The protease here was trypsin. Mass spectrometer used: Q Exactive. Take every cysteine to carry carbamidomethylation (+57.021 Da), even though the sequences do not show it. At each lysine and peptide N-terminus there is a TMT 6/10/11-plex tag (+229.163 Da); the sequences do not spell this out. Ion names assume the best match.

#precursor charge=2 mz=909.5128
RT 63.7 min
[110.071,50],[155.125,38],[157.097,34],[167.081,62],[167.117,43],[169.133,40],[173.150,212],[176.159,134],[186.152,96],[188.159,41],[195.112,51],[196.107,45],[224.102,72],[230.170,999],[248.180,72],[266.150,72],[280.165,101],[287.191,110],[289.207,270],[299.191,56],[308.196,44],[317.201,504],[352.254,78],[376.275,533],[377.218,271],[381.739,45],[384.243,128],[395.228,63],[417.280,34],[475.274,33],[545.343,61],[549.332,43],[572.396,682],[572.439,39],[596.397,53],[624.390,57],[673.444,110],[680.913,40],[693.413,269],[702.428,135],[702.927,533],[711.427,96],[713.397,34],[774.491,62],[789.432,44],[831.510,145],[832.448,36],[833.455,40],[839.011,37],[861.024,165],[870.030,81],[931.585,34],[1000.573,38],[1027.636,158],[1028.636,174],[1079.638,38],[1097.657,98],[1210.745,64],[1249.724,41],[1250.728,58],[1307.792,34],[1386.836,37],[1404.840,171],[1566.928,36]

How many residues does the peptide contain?
A total of 13 residues.

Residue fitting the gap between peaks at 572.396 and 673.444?
Here the gap is 101.048, a match for threonine (T) with its residue mass of 101.048.

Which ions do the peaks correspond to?
376.28 [y(1)], 572.40 [y(3)], 673.44 [y(4)], 774.49 [y(5)], 831.51 [y(6)], 1027.64 [y(8)], 317.20 [b(1)], 624.39 [b(4)], 702.43 [y(12)-H3PO4++], 693.41 [b(5)-H3PO4], 289.21 [a(1)], 596.40 [a(4)], 308.20 [int PPL], 230.17 [tag ion], 1028.64 [y(8) isotope]

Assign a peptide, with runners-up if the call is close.
SPPLS[Phospho]PVGTTPVK
How sure: 0.99

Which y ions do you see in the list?
y1, y3, y4, y5, y6 and y8.

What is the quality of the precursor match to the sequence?
Theoretical m/z 909.5126; mass error +0.3 ppm.

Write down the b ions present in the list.
b1 and b4.

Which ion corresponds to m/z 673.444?
At m/z 673.444: y(4), corresponding to the last 4 residues (TPVK), charge 1+.